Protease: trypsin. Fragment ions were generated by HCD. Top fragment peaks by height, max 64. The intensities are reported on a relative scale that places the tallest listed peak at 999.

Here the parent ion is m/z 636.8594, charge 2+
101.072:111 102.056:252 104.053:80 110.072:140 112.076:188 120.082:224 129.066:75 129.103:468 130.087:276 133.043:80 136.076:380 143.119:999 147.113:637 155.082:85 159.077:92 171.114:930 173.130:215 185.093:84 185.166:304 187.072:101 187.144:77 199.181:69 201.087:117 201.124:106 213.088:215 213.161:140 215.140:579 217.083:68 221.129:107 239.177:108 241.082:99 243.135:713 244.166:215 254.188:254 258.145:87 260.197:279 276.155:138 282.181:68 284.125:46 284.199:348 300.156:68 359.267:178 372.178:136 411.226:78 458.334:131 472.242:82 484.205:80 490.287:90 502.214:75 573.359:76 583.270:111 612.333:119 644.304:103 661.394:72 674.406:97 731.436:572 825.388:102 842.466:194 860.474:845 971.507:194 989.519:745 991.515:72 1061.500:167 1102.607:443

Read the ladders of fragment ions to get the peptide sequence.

With a charge of 2+, the precursor at m/z 636.8594 amounts to 1271.704 Da as a neutral molecule.

y ladder from the C-terminus, baseline water + proton = 19.018:
y1 147.113: +128.095 = K
y2 276.155: +129.042 = E
y4 490.287: +214.132 = possibly L/I + T
y6 731.436: +241.149 = possibly L/I + Q
y7 860.474: +129.038 = E
y8 989.519: +129.045 = E
y9 1102.607: +113.088 = L/I
From the last y ion up to MH+: 170.10 = possibly A + V, or G + L/I

b ladder (N-terminus first), start = proton (1.007):
b 171.114: +170.107 = possibly A + V, or G + L/I
b 284.199: +113.085 = L/I

That gives {170.107}LEE{241.149}{214.132}EK; these steps do not settle the rest. Read L as L or I.

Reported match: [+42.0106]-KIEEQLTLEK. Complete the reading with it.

170.107 = [+42.0106]-K (calculated 170.106)
241.149 = QL (calculated 241.143)
214.132 = TL (calculated 214.132)
Calculated mass 1271.697 Da; observed 1271.704 Da.

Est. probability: 98%
Annotated peaks:
101.072 → imm. Q
102.056 → imm. E
129.103 → y1-18
130.087 → y1-17
143.119 → a1
147.113 → y1
171.114 → b1
187.144 → LT-28 internal
215.140 → LT internal
243.135 → IE internal
258.145 → y2-18
276.155 → y2
284.199 → b2
372.178 → IEE internal
472.242 → EQLT internal
490.287 → y4
731.436 → y6
842.466 → y7-18
860.474 → y7
971.507 → y8-18
989.519 → y8
1102.607 → y9